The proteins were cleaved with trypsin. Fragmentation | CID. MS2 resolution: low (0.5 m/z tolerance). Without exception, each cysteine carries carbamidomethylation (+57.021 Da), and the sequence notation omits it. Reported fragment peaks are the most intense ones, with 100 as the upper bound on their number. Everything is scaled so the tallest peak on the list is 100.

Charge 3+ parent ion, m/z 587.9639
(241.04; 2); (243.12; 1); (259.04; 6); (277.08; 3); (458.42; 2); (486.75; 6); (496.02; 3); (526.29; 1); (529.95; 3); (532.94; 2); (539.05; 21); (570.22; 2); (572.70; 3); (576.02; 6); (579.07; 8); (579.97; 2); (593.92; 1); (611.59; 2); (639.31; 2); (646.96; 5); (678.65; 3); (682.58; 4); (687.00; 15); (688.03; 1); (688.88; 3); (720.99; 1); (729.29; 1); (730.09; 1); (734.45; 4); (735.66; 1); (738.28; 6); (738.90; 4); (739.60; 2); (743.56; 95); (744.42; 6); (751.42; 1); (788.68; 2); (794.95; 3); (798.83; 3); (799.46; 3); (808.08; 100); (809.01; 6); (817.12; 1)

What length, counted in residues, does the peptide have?
14 residues long.

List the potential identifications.
K[+8.0142]DK[+8.0142]EGVFHTQWIEE (confidence 0.99)

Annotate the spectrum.
* 277.08 = y2
* 529.95 = b9 2+
* 539.05 = b13 3+
* 687.00 = b11 2+
* 743.56 = b12 2+
* 808.08 = b13 2+

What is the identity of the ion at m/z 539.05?
m/z 539.05 is identified as b13 3+, representing the first 13 residues (KDKEGVFHTQWIE), charge 3+.